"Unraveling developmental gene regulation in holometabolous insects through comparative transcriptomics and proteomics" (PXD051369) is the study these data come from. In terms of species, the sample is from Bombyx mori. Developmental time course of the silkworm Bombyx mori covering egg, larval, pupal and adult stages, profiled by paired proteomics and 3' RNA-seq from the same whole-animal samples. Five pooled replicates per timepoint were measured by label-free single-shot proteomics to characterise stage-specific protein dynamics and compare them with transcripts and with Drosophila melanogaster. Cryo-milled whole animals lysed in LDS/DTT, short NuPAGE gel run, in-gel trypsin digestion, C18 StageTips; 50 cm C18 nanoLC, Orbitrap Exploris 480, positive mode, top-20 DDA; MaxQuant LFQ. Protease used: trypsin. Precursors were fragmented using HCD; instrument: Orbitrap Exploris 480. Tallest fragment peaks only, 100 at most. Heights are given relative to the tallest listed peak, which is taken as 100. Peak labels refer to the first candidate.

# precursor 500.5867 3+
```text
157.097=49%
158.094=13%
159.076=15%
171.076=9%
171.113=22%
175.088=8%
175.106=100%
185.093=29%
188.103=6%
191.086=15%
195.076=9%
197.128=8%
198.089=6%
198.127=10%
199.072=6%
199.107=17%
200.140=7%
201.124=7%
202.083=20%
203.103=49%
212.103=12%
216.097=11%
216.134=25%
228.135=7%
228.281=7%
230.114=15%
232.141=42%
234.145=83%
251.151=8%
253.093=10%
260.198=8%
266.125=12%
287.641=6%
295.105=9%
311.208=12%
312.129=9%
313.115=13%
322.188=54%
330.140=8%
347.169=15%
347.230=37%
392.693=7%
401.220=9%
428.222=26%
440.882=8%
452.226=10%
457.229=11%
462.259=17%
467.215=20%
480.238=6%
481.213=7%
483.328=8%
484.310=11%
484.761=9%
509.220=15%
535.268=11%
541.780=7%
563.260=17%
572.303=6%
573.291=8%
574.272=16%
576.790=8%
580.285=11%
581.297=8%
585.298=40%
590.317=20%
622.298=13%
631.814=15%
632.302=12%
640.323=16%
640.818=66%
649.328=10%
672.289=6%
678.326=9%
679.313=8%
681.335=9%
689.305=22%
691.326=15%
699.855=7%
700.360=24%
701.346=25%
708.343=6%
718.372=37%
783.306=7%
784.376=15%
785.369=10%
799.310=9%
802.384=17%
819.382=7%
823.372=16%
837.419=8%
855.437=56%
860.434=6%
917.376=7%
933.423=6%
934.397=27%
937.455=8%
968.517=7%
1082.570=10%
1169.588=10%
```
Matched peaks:
y2 +SK 234.15
y3 +L 347.23
y4 +D 462.26
y5 +Q 590.32
y6 +Q 718.37
y7 +H 855.44
y7++ 428.22
y8 +L 968.52
y8++ 484.76
y9 +N 1082.57
y9++ 541.78
y10 +S 1169.59
y10++ 585.30
y11++ +Q 649.33
y12++ +T 699.86
b2 +TT 203.10
y2-H2O 216.13
y5-H2O 572.30
y5-NH3 573.29
y6-H2O 700.36
y6-NH3 701.35
y7-H2O 837.42
y10-NH3++ 576.79
y11-H2O++ 640.32
y11-NH3++ 640.82
b2-H2O 185.09
a2 175.11
int. QS-CO 188.10
int. QS-H2O 198.09
int. NL-CO 200.14
int. LS 201.12
int. SN 202.08
int. TQ-H2O 212.10
int. QS 216.10
int. NL 228.14
int. TQ 230.11
int. LH 251.15
int. HQ 266.13
int. QSN-H2O 312.13
int. QSN 330.14
int. SNLH 452.23
Leading candidate: TTQSNLHQQDLSK
Match confidence: 0.99
Not ruled out: none in contention
Modified residues: none
Theoretical neutral mass: 1498.7376 Da
Explained intensity: 53%
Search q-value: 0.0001
Precursor neutral mass: 1498.738 Da